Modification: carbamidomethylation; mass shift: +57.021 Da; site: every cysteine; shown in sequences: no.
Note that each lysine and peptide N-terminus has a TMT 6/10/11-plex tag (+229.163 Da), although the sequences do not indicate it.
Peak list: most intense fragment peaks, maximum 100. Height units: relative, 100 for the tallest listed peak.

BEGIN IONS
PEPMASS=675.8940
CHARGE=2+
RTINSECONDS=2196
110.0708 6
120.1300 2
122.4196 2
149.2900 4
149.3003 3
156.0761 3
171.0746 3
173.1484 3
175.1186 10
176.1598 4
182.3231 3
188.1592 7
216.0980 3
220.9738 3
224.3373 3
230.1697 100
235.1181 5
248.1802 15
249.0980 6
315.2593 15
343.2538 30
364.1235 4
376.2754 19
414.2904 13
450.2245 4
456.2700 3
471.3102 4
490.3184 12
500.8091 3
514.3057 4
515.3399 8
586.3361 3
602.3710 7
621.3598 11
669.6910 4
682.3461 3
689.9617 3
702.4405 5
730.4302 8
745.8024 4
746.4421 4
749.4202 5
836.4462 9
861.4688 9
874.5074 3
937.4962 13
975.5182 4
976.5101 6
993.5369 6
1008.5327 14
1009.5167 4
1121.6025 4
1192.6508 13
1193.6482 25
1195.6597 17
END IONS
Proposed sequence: LATSQMNK [almost certain, 99%]
Mods: only the fixed ones
Calculated mass: 1349.7743 Da
Precursor mass error: -0.6 ppm
Intensity explained: 57%
Bond coverage: 7 of 7
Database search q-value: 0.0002
Precursor neutral mass: 1349.773 Da
Order not shown by the fragments: none
Assigned peaks:
230.1697  intact tag
315.2593  a1
343.2538  b1
376.2754  y1
414.2904  b2
490.3184  y2
515.3399  b3
602.3710  b4
621.3598  y3
730.4302  b5
749.4202  y4
836.4462  y5
861.4688  b6
937.4962  y6
975.5182  b7
1008.5327  y7

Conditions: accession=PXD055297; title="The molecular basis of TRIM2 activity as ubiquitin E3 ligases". Organisms in this study: Homo sapiens and Mus musculus. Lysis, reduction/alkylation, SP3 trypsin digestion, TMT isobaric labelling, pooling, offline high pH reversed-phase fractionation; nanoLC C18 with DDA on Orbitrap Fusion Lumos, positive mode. Recorded for this sample: method: TMT isobaric labelling, high pH reversed-phase fractionation, nanoLC-MS/MS DDA; fraction: fraction 3. Peptides were produced with trypsin as the protease. MS2 fragmentation method: HCD.